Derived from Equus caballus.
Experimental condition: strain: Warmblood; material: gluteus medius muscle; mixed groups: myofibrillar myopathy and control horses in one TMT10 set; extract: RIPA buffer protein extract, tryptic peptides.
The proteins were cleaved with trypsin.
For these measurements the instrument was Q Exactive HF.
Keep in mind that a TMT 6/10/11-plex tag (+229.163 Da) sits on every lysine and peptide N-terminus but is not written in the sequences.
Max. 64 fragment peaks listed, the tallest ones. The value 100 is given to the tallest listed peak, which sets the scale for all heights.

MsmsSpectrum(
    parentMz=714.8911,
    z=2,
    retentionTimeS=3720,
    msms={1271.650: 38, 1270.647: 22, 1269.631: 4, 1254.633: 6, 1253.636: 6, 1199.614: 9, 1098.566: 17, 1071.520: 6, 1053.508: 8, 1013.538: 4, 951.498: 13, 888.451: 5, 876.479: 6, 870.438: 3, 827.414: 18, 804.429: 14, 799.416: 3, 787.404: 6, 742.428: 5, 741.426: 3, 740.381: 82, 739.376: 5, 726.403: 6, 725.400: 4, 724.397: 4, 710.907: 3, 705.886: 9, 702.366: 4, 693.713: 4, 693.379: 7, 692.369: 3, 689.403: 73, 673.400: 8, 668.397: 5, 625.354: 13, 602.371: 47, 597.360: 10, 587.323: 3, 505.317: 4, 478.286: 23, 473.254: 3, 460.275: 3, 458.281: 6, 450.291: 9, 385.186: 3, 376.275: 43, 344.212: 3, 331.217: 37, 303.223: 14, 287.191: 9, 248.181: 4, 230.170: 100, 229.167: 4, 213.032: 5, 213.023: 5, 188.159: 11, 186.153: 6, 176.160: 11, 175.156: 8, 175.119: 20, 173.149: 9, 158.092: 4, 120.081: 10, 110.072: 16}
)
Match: TFFDSPEK
ID confidence: 99%
Modifications: only the fixed ones | Mass error: -1.8 ppm | Cleavages seen: 7 of 7 | Taxon: Equus caballus | Neutral mass: 1427.768 Da
Assignments:
230.170 cleaved tag
740.381 b4
689.403 y4
602.371 y3
376.275 y1
331.217 b1
478.286 b2
827.414 b5
1098.566 y7
804.429 y5
303.223 a1
951.498 y6
625.354 b3
597.360 a3
120.081 imm(F)
705.886 parent-18(2+)
450.291 a2
1053.508 b7
787.404 y5-17
505.317 y2
799.416 a5
460.275 b2-18